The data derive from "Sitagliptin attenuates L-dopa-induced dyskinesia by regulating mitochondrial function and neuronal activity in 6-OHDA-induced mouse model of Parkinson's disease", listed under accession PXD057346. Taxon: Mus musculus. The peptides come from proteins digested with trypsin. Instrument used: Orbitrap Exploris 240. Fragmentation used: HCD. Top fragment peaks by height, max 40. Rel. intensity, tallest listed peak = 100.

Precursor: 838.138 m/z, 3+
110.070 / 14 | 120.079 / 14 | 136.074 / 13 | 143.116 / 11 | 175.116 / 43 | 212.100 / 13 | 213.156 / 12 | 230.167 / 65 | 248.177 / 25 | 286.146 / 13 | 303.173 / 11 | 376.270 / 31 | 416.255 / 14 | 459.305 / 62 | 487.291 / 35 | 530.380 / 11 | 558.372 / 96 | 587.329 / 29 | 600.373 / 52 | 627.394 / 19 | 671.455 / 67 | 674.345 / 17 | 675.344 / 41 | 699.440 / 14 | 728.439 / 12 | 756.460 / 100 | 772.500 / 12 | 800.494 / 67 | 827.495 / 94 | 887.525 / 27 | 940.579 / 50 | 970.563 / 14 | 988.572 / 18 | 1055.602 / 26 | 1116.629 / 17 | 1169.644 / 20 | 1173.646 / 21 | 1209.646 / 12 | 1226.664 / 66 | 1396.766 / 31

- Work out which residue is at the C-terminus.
  Arginine (R).

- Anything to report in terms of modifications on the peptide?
  Yes. Present: a TMT 6/10/11-plex tag on K2.

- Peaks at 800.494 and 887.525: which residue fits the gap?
  Spacing 87.031 -> serine (S), residue mass 87.032.

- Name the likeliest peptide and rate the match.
  #1 TK[TMT6plex]VIESTQGLGNDLAGVLALQR	high

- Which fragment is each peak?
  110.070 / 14 ? | 120.079 / 14 ? | 136.074 / 13 ? | 143.116 / 11 ? | 175.116 / 43 y1 | 212.100 / 13 ? | 213.156 / 12 internal-VI | 230.167 / 65 whole tag | 248.177 / 25 ? | 286.146 / 13 y2-NH3 | 303.173 / 11 y2 | 376.270 / 31 ? | 416.255 / 14 y3 | 459.305 / 62 b2 | 487.291 / 35 y4 | 530.380 / 11 a3 | 558.372 / 96 b3 | 587.329 / 29 b9^2 | 600.373 / 52 y5 | 627.394 / 19 ? | 671.455 / 67 b4 | 674.345 / 17 ? | 675.344 / 41 ? | 699.440 / 14 y6 | 728.439 / 12 ? | 756.460 / 100 y7 | 772.500 / 12 a5 | 800.494 / 67 b5 | 827.495 / 94 y8 | 887.525 / 27 b6 | 940.579 / 50 y9 | 970.563 / 14 b7-H2O | 988.572 / 18 b7 | 1055.602 / 26 y10 | 1116.629 / 17 b8 | 1169.644 / 20 y11 | 1173.646 / 21 b9 | 1209.646 / 12 y12-NH3 | 1226.664 / 66 y12 | 1396.766 / 31 y14

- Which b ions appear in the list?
  b2, b3, b4, b5, b6, b7, b8 and b9.

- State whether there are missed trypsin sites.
  Missed cleavage count: 1; located after K2.

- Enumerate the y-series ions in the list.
  y1, y2, y3, y4, y5, y6, y7, y8, y9, y10, y11, y12 and y14.